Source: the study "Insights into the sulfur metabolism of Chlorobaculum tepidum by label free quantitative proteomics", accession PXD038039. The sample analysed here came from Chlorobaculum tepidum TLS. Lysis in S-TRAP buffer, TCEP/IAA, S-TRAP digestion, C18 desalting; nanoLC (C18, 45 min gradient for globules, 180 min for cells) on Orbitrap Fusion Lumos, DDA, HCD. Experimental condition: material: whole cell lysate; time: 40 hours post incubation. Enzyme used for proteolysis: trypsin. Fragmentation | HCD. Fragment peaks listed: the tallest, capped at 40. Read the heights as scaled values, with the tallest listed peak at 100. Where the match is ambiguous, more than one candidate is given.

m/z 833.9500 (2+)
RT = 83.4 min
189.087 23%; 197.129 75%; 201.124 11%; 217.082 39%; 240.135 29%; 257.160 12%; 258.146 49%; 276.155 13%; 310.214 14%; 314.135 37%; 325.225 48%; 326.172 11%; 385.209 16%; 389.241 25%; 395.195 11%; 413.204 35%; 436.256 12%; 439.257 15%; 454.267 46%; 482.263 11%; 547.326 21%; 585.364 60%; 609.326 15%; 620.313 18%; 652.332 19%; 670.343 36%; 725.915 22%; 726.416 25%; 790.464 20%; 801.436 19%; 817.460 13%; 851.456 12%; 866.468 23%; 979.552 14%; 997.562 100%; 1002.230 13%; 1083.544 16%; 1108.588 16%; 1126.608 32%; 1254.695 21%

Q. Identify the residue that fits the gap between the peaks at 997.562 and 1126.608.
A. Taking the difference yields 129.046, in agreement with glutamate (E), residue mass 129.043.

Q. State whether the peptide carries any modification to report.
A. Nope.

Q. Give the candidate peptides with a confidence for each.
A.
- SEPVKEPVSEPVIEK: confident, 99%

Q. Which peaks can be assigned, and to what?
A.
189.087 → a2
197.129 → int. PV
217.082 → b2
258.146 → y2-H2O
276.155 → y2
310.214 → int. PVI
314.135 → b3
325.225 → int. PVK
326.172 → int. EPV
385.209 → a4
389.241 → y3
395.195 → b4-H2O
413.204 → b4
439.257 → int. EPVI
454.267 → int. EPVK
585.364 → y5
609.326 → int. PVSEPV
652.332 → b6-H2O
670.343 → b6
725.915 → y13^2
726.416 → y13^2 isotope
801.436 → y7
866.468 → b8
979.552 → y9-H2O
997.562 → y9
1108.588 → y10-H2O
1126.608 → y10
1254.695 → y11

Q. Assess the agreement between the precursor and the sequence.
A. Referenced to the computed m/z of 833.9485, the error is +1.8 ppm.

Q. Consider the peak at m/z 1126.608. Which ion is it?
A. Assignment for m/z 1126.608: y10, i.e. the last 10 residues (EPVSEPVIEK), charge 1+.